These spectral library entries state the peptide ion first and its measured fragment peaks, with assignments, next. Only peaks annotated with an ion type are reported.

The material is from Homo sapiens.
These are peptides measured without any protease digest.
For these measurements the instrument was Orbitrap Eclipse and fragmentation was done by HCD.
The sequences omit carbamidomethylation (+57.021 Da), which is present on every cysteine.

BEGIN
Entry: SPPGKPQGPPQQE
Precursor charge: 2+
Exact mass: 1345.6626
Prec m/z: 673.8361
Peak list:
mz 127.086, height 5, ann internal PG-CO; mz 148.060, height 5, ann y1+; mz 155.081, height 7, ann internal PG; mz 157.096, height 91, ann a2+; mz 185.092, height 41, ann b2+;
mz 186.124, height 4, ann internal GK; mz 226.118, height 12, ann internal PQ; mz 258.109, height 22, ann y2-H2O+; mz 259.094, height 14, ann y2-NH3+; mz 264.134, height 5, ann b3-H2O+;
mz 276.121, height 10, ann y2+; mz 282.147, height 7, ann b3+; mz 283.176, height 16, ann internal PGK; mz 323.171, height 5, ann internal PPQ; mz 386.167, height 4, ann y3-H2O+;
mz 467.261, height 8, ann b5+; mz 484.210, height 4, ann y4-NH3+; mz 501.239, height 11, ann y4+; mz 527.284, height 5, ann b11-H2O++; mz 573.286, height 5, ann y11-NH3++;
mz 581.803, height 13, ann y11++; mz 598.287, height 34, ann y5+; mz 600.308, height 6, ann b12++; mz 621.818, height 5, ann y12-NH3++; mz 630.329, height 27, ann y12++;
mz 655.306, height 15, ann y6+; mz 665.340, height 5, ann p-NH3++; mz 692.379, height 7, ann b7+; mz 749.387, height 6, ann b8+; mz 863.393, height 6, ann y8-NH3+;
mz 880.420, height 29, ann y8+; mz 1008.534, height 4, ann y9+; mz 1065.535, height 14, ann y10+; mz 1071.564, height 15, ann b11+; mz 1145.570, height 13, ann y11-NH3+;
mz 1162.591, height 100, ann y11+
END
Reliability: 99%